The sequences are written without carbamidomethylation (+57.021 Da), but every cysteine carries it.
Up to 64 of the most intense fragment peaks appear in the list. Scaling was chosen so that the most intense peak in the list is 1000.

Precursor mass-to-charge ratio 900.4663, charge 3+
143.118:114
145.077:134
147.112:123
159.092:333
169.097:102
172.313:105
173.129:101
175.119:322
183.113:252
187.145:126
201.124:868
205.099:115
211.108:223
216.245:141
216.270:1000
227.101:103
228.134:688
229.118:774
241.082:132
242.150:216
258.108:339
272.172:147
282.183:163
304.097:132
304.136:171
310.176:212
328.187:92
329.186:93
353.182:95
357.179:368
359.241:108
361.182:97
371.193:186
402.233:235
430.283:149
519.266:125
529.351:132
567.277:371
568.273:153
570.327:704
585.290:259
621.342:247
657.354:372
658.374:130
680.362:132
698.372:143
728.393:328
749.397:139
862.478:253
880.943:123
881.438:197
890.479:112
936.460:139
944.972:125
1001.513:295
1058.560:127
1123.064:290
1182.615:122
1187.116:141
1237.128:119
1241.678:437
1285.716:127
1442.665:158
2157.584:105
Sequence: EVVQEILQFQEDPQTKEEVAALR
Match probability: 0.99
Modifications: none | Chemical formula: C118H191N31O41 | Theoretical neutral mass: 2698.3814 Da | Precursor error: -1.6 ppm | Explained intensity: 42% | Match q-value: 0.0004 | From protein: Periplakin (PPL, F1N2K8) | Taxon: Bos taurus | Residues the ladder does not order: E1-V2, Q4-E5, F9-D12, P13-E18, A21-L22
Labelled peaks:
175.119  y(1)
201.124  a(2)
211.108  b(2)-H2O
229.118  b(2)
242.150  int(VAA)
310.176  b(3)-H2O
328.187  b(3)
353.182  int(QEI-H2O)
357.179  int(VQE)
359.241  y(3)
371.193  int(QEI)
430.283  y(4)
529.351  y(5)
567.277  b(5)-H2O
585.290  b(5)
621.342  y(11) 2+
680.362  b(6)-H2O
698.372  b(6)
880.943  y(15) 2+
881.438  y(15) 2+ iso1
936.460  y(16)-NH3 2+
944.972  y(16) 2+
1001.513  y(17) 2+
1241.678  y(11)

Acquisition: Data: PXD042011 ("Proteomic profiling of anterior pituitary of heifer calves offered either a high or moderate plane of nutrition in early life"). Taxon: Bos taurus. Sample conditions: material: anterior pituitary; time: 21 weeks of age. Cleavage enzyme: trypsin. Fragmentation: HCD; instrument: Q Exactive HF.